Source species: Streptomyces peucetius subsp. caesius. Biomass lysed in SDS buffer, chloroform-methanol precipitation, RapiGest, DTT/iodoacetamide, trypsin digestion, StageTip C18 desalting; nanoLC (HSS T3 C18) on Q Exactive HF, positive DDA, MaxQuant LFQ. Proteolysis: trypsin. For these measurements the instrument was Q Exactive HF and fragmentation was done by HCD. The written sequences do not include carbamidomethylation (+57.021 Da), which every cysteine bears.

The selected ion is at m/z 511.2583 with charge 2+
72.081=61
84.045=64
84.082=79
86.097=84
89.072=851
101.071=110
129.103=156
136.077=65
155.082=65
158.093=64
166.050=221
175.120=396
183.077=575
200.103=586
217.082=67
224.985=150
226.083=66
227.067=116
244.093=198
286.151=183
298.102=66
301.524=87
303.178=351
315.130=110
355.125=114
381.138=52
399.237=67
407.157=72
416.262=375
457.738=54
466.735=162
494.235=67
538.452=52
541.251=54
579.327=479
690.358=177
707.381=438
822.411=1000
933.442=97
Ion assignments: 175.12 -> y1, 303.18 -> y2, 416.26 -> y3, 579.33 -> y4, 707.38 -> y5, 822.41 -> y6, 200.10 -> b2, 315.13 -> b3, 158.09 -> y1-NH3, 286.15 -> y2-NH3, 399.24 -> y3-NH3, 690.36 -> y5-NH3, 933.44 -> y7-NH3, 466.74 -> y7-H2O++, 183.08 -> b2-NH3, 298.10 -> b3-NH3, 244.09 -> QD internal, 407.16 -> DQY internal, 84.05 -> immonium Q-NH3, 86.10 -> immonium L/I, 101.07 -> immonium Q, 136.08 -> immonium Y
Best match: AQDQYLQR
Confidence in the match: 0.99
Modified residues: none | Elemental formula: C43H68N14O15 | Calculated monoisotopic mass: 1020.4989 Da | Cleavages seen: 6 of 7 | Source protein: Membrane protein insertase YidC (yidC, A0ABY6I8F9)